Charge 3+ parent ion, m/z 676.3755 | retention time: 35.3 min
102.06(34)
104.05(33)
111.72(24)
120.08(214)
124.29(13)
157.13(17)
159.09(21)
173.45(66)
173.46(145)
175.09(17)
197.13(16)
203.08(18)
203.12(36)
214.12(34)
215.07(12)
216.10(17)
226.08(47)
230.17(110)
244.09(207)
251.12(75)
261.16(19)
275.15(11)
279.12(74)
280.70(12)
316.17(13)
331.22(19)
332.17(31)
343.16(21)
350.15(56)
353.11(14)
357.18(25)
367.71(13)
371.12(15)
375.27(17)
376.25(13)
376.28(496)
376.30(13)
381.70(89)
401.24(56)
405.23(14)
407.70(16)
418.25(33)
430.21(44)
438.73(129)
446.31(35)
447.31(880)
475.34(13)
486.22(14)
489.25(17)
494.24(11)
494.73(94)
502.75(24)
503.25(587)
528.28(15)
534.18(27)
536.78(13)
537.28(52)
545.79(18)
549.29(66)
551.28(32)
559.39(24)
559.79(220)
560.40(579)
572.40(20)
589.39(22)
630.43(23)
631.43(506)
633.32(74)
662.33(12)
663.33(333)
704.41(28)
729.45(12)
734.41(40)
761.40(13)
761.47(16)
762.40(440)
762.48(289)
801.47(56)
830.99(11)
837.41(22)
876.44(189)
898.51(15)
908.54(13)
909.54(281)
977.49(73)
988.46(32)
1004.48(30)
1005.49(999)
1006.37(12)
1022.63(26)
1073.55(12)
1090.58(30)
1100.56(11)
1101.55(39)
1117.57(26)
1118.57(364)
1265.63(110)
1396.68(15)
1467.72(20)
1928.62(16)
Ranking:
* (+229.16)-TSMNVNEIFMAIAK(+229.16) | strong
* (+229.16)-TAM(+15.99)NVNEIFMAIAK(+229.16) | very weak
Chemical formula: C84[13C]8H153N19[15N]2O25S2
Share of listed intensity explained: 74%
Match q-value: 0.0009
Protein match: Ras-related protein Rab-5A (RAB5A, P20339)
Residues: 166-179
Observed mass: 2026.105 Da
Residues whose order the peaks leave open: none
Peak identities for the first candidate: 1005.49: b7 | 447.31: y2 | 560.40: y3 | 631.43: y4 | 376.28: y1 | 762.40: b5 | 1118.57: b8 | 663.33: b4 | 762.48: y5 | 909.54: y6 | 120.08: F immonium | 244.09: int NE | 876.44: b6 | 1265.63: b9 | 230.17: tag ion | 251.12: int FM-CO | 279.12: int FM | 977.49: a7 | 549.29: b3 | 350.15: int FMA | 226.08: int NE-H2O | 734.41: a5 | 1101.55: b8-NH3 | 102.06: E immonium | 214.12: int NV | 104.05: M immonium | 418.25: b2 | 988.46: b7-NH3 | 1090.58: a8 | 1022.63: y7 | 357.18: int NEI | 343.16: int VNE | 1467.72: b11 | 261.16: int IF | 331.22: b1 | 203.08: int MA | 216.10: int NE-CO | 175.09: int MA-CO | 1396.68: b10 | 316.17: int MAI | 280.70: y3 2+ | 1100.56: b8-H2O

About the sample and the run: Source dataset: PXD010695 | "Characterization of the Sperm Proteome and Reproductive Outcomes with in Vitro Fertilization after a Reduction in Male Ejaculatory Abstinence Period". Origin (species): Homo sapiens. Conditions of this sample: material: sperm from semen; clinical group: normal. The protein sample was treated with trypsin for digestion. The instrument was Orbitrap Fusion, and the fragmentation method was HCD.